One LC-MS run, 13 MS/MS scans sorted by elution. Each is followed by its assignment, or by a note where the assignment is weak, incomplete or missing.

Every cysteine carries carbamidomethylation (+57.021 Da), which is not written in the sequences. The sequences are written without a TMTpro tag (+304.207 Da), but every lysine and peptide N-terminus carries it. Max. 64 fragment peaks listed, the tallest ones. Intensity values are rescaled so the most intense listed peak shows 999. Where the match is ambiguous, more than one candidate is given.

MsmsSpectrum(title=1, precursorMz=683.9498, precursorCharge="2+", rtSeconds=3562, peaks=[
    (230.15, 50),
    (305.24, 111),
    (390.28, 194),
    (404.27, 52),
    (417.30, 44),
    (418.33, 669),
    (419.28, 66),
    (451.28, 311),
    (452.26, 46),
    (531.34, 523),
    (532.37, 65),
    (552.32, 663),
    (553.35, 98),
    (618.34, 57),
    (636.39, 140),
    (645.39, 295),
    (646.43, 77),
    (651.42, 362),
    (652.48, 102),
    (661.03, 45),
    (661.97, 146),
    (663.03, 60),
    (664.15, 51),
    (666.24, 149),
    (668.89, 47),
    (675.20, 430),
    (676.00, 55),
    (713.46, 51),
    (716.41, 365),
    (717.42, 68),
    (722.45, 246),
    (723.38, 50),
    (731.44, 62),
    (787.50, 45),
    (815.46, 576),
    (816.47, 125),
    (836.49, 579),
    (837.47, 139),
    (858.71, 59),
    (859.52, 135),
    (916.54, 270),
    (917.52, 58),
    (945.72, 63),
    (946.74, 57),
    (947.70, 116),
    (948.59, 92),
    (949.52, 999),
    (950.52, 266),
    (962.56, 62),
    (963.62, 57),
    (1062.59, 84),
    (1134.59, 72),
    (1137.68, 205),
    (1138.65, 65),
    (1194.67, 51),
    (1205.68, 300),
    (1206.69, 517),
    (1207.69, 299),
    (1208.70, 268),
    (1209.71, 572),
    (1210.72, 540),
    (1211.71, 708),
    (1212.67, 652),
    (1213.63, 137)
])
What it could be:
#1 IISIGGAK, probability 0.30
#2 LISIGGAK, probability 0.25
#3 none of these, probability 0.45
Identified fragments, assuming the first: 949.52 is y7 | 418.33 is b1 | 836.49 is y6 | 531.34 is b2 | 675.20 is parent-H2O++ | 451.28 is y1 | 916.54 is b7 | 950.52 is y7 isotope | 390.28 is a1 | 636.39 is y4 | 837.47 is y6 isotope | 419.28 is b1 isotope | 532.37 is b2 isotope | 731.44 is b4 | 917.52 is b7 isotope | 618.34 is b3 | 713.46 is b4-H2O | 452.26 is y1 isotope

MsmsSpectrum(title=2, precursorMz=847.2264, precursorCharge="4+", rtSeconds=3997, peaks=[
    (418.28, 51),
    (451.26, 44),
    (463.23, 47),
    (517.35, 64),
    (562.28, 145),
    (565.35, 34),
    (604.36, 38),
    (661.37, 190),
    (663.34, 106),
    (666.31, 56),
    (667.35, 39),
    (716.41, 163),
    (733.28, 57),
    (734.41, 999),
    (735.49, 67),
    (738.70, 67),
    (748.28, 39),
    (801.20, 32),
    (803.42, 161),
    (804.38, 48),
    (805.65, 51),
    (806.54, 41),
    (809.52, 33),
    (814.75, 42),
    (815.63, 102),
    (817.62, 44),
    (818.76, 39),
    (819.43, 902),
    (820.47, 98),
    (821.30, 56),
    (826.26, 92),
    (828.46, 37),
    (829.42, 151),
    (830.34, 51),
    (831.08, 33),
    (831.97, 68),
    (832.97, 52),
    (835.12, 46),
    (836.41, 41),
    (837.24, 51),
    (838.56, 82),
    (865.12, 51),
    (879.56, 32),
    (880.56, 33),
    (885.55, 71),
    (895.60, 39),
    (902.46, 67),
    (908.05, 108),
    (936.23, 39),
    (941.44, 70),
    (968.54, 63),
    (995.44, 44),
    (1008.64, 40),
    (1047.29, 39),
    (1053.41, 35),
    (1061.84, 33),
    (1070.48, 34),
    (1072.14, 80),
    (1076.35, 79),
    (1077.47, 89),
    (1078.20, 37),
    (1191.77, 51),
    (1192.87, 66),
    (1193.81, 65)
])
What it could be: none found

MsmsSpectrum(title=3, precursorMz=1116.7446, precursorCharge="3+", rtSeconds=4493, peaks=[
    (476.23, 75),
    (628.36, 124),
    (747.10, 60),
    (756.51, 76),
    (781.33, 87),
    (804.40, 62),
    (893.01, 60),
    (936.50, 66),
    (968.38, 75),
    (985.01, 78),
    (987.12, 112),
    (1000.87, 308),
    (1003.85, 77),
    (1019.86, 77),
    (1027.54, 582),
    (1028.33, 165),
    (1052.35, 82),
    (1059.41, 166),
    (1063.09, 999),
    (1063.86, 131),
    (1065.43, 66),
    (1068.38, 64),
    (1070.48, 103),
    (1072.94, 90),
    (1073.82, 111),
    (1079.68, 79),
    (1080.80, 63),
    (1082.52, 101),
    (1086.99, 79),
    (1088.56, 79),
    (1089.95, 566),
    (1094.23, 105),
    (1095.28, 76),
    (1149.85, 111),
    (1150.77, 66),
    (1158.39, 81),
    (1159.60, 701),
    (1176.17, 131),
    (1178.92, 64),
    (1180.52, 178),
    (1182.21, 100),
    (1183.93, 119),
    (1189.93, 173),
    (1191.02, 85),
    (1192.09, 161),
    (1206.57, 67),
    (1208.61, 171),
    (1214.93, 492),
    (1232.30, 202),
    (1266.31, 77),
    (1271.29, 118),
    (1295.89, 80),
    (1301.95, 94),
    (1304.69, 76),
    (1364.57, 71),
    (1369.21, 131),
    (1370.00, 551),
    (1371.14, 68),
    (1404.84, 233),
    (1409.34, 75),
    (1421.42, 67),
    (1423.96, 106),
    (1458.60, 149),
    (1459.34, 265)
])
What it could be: unknown

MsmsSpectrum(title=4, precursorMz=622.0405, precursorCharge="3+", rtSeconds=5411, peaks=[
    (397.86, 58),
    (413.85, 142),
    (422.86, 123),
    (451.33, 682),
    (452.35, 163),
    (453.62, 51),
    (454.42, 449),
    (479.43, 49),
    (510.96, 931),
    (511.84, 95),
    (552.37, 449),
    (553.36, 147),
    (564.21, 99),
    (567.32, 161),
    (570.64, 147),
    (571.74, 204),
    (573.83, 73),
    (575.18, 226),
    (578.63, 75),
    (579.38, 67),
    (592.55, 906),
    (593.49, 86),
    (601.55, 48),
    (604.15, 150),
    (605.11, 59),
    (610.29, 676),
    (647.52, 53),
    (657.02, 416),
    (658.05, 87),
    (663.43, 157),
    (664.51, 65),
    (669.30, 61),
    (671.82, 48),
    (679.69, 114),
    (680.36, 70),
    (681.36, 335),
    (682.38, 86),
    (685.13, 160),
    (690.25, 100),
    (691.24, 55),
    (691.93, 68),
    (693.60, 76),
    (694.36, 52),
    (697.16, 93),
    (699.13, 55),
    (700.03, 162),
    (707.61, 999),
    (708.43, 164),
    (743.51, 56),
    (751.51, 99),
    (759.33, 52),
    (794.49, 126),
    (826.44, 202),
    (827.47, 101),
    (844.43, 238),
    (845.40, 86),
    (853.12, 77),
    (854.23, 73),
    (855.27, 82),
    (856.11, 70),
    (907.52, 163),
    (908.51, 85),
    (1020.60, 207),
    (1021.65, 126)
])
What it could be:
#1 YVLNLLYETK, probability 0.99
Protein's organism: Homo sapiens
Identified fragments: 707.61 is b9++ | 510.96 is b6++ | 592.55 is b7++ | 451.33 is y1 | 552.37 is y2 | 454.42 is b5++ | 657.02 is b8++ | 681.36 is y3 | 844.43 is y4 | 1020.60 is b6 | 826.44 is y4-H2O | 452.35 is y1 isotope | 907.52 is b5 | 567.32 is b2 | 553.36 is y2 isotope | 794.49 is b4 | 1021.65 is b6 isotope | 422.86 is y4++ | 827.47 is y4-H2O isotope | 682.38 is y3 isotope | 845.40 is y4 isotope | 908.51 is b5 isotope | 680.36 is b3 | 479.43 is y5++

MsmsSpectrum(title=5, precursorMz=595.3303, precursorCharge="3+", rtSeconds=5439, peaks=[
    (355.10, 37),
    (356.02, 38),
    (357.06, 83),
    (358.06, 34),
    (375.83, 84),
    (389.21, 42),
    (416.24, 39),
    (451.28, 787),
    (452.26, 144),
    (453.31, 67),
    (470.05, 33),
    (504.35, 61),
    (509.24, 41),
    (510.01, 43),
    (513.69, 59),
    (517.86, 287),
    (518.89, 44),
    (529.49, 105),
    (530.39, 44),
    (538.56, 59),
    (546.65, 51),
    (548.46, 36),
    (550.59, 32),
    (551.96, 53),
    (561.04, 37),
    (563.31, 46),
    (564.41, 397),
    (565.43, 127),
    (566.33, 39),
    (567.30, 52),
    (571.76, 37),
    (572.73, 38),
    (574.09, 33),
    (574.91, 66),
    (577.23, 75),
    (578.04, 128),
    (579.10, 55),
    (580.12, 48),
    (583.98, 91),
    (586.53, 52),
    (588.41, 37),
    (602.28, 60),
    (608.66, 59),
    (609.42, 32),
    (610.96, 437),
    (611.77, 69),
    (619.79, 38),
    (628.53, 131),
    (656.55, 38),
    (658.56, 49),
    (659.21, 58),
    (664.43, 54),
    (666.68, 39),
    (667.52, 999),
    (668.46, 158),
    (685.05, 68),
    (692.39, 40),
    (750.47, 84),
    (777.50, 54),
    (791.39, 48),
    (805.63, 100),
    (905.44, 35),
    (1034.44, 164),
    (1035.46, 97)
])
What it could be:
#1 WNWNEWLK, probability 0.80
#2 none of these, probability 0.20
Identified fragments: 667.52 is b7++ | 451.28 is y1 | 610.96 is b6++ | 564.41 is y2 | 517.86 is b5++ | 1034.44 is b5 | 452.26 is y1 isotope | 565.43 is y2 isotope | 1035.46 is b5 isotope | 375.83 is y3++ | 750.47 is y3 | 791.39 is b3 | 905.44 is b4

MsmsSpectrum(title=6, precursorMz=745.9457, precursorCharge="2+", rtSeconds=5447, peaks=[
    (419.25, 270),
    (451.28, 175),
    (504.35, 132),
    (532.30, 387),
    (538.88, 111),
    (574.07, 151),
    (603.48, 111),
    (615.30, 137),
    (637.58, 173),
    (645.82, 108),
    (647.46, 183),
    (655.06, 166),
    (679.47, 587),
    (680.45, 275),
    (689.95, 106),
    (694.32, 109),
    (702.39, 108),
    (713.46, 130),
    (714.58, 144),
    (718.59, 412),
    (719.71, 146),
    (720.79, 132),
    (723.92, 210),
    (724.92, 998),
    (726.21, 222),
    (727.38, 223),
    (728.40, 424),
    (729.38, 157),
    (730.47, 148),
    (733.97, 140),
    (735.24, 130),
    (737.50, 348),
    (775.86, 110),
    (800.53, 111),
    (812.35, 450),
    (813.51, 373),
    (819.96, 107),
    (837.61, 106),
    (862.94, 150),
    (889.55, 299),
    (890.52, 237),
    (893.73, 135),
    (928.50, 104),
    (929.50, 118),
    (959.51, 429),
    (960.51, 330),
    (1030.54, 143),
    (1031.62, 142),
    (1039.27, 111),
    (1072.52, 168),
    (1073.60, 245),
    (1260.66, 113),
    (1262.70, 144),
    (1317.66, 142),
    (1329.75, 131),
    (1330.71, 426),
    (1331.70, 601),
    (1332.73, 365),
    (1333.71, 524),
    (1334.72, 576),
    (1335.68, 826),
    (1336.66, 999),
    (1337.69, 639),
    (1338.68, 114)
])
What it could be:
#1 NIFPIWALGR, probability 0.45
#2 none of these, probability 0.55
Identified fragments: 679.47 is b3 | 812.35 is y7 | 959.51 is y8 | 532.30 is b2 | 960.51 is y8 isotope | 889.55 is b5 | 680.45 is b3 isotope | 419.25 is b1 | 1072.52 is y9 | 504.35 is a2

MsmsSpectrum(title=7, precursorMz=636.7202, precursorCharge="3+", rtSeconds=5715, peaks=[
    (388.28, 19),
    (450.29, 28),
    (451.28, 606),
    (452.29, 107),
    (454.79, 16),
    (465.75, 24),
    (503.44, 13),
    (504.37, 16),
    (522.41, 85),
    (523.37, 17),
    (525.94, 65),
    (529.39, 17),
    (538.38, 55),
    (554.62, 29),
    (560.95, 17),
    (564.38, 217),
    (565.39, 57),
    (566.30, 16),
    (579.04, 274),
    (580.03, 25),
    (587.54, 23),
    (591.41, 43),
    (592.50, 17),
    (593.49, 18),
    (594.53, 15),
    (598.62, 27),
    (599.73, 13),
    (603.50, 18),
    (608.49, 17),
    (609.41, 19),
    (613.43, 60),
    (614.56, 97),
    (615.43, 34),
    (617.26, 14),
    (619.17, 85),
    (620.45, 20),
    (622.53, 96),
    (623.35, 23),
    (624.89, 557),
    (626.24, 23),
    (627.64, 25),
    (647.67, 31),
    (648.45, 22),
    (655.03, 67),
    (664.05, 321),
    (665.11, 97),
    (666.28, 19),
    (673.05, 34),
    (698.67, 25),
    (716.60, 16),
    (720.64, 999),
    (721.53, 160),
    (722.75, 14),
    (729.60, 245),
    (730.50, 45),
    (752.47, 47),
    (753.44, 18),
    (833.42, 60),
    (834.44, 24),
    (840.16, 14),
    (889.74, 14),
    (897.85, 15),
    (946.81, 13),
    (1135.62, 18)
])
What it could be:
#1 GVDWAPLLSTLK, probability 0.85
#2 none of these, probability 0.15
Protein's organism: Homo sapiens
Identified fragments: 720.64 is b11-H2O++ | 451.28 is y1 | 664.05 is b10-H2O++ | 579.04 is b8++ | 729.60 is b11++ | 564.38 is y2 | 452.29 is y1 isotope | 622.53 is b9++ | 522.41 is b7++ | 613.43 is b9-H2O++ | 833.42 is b5 | 565.39 is y2 isotope | 538.38 is y7++ | 752.47 is y4 | 673.05 is b10++ | 465.75 is b6++ | 834.44 is b5 isotope | 753.44 is y4 isotope

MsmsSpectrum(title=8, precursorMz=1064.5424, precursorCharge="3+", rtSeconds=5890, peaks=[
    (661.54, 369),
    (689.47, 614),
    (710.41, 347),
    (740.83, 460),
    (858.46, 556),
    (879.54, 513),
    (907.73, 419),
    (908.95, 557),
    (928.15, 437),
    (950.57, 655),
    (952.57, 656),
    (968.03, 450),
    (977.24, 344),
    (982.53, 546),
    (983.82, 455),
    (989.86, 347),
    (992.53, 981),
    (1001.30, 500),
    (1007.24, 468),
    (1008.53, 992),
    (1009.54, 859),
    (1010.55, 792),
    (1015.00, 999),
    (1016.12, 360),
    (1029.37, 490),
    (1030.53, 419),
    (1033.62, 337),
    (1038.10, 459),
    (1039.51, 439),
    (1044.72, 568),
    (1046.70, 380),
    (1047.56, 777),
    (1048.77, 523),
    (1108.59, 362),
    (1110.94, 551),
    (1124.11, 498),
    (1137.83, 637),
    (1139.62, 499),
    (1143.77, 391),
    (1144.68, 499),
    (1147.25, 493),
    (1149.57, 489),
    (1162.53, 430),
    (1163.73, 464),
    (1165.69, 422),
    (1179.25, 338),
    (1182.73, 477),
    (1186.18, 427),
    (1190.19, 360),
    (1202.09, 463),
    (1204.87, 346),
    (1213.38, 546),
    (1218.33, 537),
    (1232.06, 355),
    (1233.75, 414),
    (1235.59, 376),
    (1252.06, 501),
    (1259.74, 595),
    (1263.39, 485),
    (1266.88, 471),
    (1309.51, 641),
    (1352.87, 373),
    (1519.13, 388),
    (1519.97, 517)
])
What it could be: no reliable match

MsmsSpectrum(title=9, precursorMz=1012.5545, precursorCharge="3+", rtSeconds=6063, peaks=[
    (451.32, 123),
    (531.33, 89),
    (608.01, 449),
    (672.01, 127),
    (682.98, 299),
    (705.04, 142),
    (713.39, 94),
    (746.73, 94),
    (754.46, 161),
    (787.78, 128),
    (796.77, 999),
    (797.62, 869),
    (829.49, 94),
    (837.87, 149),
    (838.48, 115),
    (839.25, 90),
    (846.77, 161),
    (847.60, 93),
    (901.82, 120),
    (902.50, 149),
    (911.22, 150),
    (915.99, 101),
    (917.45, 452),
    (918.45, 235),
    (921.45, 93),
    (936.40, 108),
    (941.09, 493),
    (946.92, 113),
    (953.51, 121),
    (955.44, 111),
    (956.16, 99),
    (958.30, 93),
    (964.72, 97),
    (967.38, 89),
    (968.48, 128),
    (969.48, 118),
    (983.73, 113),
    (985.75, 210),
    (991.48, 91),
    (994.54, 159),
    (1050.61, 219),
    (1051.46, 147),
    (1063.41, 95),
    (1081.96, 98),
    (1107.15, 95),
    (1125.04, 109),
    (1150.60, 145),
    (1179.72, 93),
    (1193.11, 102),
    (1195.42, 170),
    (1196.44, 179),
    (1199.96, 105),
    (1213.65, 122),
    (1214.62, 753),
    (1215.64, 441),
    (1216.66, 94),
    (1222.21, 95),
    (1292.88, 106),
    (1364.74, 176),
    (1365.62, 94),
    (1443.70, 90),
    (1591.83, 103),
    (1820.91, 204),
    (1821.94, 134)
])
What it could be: none found

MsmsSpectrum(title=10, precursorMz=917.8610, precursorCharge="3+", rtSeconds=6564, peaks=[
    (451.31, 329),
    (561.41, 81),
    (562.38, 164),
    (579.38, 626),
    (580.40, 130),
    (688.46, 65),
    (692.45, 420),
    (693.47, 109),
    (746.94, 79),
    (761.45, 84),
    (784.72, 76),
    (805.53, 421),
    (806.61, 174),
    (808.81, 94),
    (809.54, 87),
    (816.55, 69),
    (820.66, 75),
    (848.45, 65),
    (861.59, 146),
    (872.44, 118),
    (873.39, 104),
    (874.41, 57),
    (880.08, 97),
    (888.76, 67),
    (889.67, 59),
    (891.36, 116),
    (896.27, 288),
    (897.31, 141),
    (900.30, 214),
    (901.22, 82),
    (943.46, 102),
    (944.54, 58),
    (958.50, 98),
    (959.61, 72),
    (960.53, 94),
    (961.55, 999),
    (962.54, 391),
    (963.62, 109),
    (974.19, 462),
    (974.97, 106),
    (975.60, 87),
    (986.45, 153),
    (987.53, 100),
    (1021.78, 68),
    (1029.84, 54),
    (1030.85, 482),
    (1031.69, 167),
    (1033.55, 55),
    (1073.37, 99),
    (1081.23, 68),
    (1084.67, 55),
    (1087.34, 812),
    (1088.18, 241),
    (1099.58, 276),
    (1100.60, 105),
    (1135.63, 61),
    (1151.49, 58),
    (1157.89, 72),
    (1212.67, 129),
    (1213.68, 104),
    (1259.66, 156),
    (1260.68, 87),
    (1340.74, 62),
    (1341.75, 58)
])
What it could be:
#1 LDDLSLPSNPFLCGILIQK, probability 0.99
Protein's organism: Homo sapiens
Identified fragments: 961.55 is b6 | 1087.34 is b17++ | 579.38 is y2 | 1030.85 is b16++ | 974.19 is b15++ | 805.53 is y4 | 692.45 is y3 | 962.54 is b6 isotope | 451.31 is y1 | 896.27 is y13++ | 806.61 is y4 isotope | 562.38 is y2-NH3 | 1259.66 is b9 | 580.40 is y2 isotope | 693.47 is y3 isotope | 943.46 is b6-H2O or y14-H2O++ | 880.08 is b13-H2O++ | 808.81 is b12++ | 1260.68 is b9 isotope | 975.60 is y6 | 761.45 is b4 | 561.41 is y2-H2O | 746.94 is y10++ | 848.45 is b5 | 1135.63 is y7

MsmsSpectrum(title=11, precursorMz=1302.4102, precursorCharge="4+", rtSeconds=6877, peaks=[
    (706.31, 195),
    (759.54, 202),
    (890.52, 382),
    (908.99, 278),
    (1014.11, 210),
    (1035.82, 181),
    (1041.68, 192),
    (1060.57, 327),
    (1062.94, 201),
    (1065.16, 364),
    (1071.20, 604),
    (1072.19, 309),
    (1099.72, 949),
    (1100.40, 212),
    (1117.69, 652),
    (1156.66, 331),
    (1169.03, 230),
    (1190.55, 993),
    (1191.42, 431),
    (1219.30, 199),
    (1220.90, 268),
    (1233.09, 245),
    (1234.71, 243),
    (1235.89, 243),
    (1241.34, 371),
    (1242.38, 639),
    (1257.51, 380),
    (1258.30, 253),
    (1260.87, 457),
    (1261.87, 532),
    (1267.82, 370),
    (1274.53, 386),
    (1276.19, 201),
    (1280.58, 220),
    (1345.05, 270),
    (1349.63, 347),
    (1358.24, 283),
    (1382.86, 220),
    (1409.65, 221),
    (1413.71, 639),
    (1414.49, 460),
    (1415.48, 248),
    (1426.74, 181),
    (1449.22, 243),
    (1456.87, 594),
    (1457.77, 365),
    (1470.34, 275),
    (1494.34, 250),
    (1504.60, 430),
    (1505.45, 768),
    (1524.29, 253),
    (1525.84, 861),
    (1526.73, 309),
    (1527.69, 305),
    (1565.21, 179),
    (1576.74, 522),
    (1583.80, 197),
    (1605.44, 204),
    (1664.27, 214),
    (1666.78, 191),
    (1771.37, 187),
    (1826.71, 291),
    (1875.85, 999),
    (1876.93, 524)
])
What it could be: unassigned

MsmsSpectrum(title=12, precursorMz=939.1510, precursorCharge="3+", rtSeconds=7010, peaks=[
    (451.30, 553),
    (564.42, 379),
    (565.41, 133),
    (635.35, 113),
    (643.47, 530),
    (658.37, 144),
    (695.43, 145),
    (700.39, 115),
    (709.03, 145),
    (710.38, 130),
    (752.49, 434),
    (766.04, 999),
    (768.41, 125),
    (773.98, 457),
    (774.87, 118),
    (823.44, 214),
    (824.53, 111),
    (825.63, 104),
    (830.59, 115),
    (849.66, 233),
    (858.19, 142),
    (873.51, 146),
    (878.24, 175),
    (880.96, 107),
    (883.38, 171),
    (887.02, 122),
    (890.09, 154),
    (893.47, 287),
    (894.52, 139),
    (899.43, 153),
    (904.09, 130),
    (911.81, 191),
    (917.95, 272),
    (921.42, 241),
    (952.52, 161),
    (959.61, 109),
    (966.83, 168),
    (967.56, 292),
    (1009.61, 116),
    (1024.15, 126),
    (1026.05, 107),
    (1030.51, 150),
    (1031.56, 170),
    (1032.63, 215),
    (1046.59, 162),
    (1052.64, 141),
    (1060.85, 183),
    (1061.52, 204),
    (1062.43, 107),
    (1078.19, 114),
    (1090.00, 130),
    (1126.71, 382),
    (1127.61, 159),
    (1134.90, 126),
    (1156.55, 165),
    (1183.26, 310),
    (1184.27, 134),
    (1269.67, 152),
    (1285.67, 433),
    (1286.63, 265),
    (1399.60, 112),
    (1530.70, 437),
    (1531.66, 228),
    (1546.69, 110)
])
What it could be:
#1 EYIIEGFENM[Oxidation]PAAFMGMLK, probability 0.99
Protein's organism: Homo sapiens
Identified fragments: 766.04 is y11++ | 451.30 is y1 | 643.47 is b8++ | 773.98 is b10++ | 1530.70 is y11 | 752.49 is y4 | 1285.67 is b8 | 1126.71 is b17++ | 564.42 is y2 | 1183.26 is b18++ | 893.47 is b13++ | 1286.63 is b8 isotope | 1531.66 is y11 isotope | 1032.63 is b15++ | 823.44 is b4 | 883.38 is y5 | 1156.55 is b7 | 952.52 is b5 | 1269.67 is y9 | 1030.51 is y6 | 695.43 is y3 | 709.03 is y10++ | 858.19 is b12++ | 565.41 is y2 isotope | 904.09 is y13++ | 710.38 is b3 | 1009.61 is b6 | 830.59 is y12++ | 635.35 is y9++ | 1399.60 is b9 | 824.53 is b4 isotope | 1546.69 is b10

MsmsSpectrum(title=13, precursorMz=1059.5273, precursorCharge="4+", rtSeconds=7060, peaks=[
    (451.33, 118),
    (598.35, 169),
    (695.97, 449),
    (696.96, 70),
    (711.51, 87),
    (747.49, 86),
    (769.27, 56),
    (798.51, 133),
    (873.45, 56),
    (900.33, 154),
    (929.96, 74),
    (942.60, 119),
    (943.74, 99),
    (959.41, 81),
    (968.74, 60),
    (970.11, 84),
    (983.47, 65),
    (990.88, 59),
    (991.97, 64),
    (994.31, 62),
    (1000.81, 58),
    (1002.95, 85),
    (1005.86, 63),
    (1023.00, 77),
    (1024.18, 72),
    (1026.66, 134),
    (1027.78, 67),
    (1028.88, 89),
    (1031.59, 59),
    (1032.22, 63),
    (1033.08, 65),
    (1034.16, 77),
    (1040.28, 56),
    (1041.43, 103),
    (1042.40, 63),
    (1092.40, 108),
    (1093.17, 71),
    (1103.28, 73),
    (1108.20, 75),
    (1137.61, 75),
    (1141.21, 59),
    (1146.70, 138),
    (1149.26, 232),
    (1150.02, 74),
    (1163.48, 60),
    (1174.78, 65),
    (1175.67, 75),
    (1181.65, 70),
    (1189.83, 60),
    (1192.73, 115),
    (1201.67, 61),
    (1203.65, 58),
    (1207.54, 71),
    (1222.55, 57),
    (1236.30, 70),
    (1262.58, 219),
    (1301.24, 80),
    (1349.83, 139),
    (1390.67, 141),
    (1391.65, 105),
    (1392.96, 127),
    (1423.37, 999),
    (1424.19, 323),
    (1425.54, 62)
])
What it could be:
#1 FDTVEDFWALYNHIQLSSNLM[Oxidation]PGCDYSLFK, probability 0.90
Protein's organism: Homo sapiens
Identified fragments: 1423.37 is b21++ | 695.97 is y9++ | 1149.26 is b16++ | 598.35 is y2 | 1390.67 is y9 | 1349.83 is b20++ | 1026.66 is y15++ | 798.51 is y4 | 451.33 is y1 | 1192.73 is b17++ | 1092.40 is b15++ | 1391.65 is y9 isotope | 711.51 is y3 | 970.11 is y14++ | 1236.30 is b18++ | 983.47 is a6

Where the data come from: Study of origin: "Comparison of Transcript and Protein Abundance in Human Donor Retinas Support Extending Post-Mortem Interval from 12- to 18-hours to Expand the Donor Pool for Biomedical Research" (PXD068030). Taxon: Homo sapiens. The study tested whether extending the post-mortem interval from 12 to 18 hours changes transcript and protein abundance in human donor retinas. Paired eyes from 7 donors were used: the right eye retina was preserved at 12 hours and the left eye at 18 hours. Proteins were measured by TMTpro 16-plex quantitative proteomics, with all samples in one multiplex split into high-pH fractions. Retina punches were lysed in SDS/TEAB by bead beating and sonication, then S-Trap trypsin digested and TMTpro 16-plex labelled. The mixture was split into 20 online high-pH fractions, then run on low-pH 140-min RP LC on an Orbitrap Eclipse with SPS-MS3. Sample details: material: retina (macular punch inferior to fovea); mixed in multiplex: post-mortem interval 12 h and 18 h, 7 donors; fraction: high pH fraction 35% acetonitrile. Digested with trypsin. Setup: Orbitrap Eclipse, CID. Low-resolution MS/MS; allow 0.5 m/z on fragment masses.